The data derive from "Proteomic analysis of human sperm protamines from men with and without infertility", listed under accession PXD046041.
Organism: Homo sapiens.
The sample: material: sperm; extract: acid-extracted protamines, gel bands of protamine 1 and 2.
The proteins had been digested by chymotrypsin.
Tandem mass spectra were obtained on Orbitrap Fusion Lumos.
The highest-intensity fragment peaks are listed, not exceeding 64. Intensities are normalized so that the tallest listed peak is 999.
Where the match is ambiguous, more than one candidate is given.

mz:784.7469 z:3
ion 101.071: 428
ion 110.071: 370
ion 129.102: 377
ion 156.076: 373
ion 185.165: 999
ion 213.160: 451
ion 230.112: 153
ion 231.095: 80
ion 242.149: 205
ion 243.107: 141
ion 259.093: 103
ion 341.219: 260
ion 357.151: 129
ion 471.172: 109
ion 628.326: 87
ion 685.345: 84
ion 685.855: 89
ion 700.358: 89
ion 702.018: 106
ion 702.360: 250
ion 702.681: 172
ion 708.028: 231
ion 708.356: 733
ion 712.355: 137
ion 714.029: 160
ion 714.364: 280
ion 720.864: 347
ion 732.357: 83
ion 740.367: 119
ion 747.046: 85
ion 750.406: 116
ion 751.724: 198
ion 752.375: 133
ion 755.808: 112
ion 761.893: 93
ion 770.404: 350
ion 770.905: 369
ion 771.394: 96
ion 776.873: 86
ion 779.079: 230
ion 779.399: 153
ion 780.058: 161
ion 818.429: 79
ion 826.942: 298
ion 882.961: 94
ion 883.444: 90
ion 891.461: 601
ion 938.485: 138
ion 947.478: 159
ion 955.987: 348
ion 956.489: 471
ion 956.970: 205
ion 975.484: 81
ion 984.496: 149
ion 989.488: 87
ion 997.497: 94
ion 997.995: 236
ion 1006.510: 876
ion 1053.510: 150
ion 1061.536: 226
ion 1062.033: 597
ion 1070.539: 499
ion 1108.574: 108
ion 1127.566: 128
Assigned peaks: 156.076: y(1), 243.107: y(2), 357.151: y(3), 1127.566: y(9), 628.326: y(10)^2+, 685.345: y(11)^2+, 720.864: y(12)^2+, 770.404: y(13)^2+, 826.942: y(14)^2+, 891.461: y(15)^2+, 955.987: y(16)^2+, 1006.510: y(17)^2+, 1070.539: y(18)^2+, 714.029: y(18)^3+, 751.724: y(19)^3+, 213.160: b(2), 341.219: b(3), 700.358: b(6), 712.355: y(12)-17^2+, 761.893: y(13)-17^2+, 818.429: y(14)-17^2+, 882.961: y(15)-17^2+, 947.478: y(16)-17^2+, 997.497: y(17)-18^2+, 997.995: y(17)-17^2+, 1061.536: y(18)-18^2+, 1062.033: y(18)-17^2+, 185.165: a(2), 779.079: parent-17^3+, 230.112: internal-QT, 231.095: internal-TE, 242.149: internal-LQ, 259.093: internal-EE, 101.071: imm Q, 110.071: imm H, 714.364: y(18)^3+ M+1, 770.905: y(13)^2+ M+1, 956.489: y(16)^2+ M+1
Likeliest peptide: VLQTEELVANKQQRETKNSH
Estimated probability: 99%
Not ruled out: none
Modified residues: none; Theoretical neutral mass: 2351.2193 Da; Cleavages seen: 14 of 19; Neutral mass: 2351.219 Da; Stretches of unproven order: Q12-K17